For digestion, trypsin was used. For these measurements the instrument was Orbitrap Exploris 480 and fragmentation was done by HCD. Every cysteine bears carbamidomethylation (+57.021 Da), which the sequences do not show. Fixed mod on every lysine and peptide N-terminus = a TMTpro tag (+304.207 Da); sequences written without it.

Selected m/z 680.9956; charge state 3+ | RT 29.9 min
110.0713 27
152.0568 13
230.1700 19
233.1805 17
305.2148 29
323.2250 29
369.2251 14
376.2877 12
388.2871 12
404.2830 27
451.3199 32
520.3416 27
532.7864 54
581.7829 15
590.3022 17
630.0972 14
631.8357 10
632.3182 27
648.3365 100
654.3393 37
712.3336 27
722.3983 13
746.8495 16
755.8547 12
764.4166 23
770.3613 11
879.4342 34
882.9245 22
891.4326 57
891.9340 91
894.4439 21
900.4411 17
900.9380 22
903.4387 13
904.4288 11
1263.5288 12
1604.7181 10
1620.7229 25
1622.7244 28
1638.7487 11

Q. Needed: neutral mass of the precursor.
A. 2039.965 Da, obtained as 3 × (m/z − 1.00728).

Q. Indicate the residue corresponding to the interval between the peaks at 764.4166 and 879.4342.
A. Observed difference: 115.0176. Matching residue: aspartate (D). Residue mass: 115.0269.

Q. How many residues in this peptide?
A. Number of residues: 13.

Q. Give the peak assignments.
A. {"intact tag": 305.2148, "a1+": 376.2877, "b1+": 404.2830, "y1+": 451.3199, "a3+": 520.3416, "y7-H3PO4++": 532.7864, "y7++": 581.7829, "y8-H3PO4++": 590.3022, "precursor-H3PO4+++": 648.3365, "b11++": 712.3336, "y4-H3PO4+": 722.3983, "b12-H3PO4++": 746.8495, "b5+": 764.4166, "y12-H3PO4++": 770.3613, "b6+": 879.4342}

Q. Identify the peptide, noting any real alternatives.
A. VSGTDDGERSDS[Phospho]K
Chance of being right: 99%

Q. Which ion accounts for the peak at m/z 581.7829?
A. m/z 581.7829 represents y7++, namely the last 7 residues (GERSDSK), charge 2+.

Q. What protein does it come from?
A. Somatostatin receptor type 2 (SSTR2, P30874), residues 332 to 344.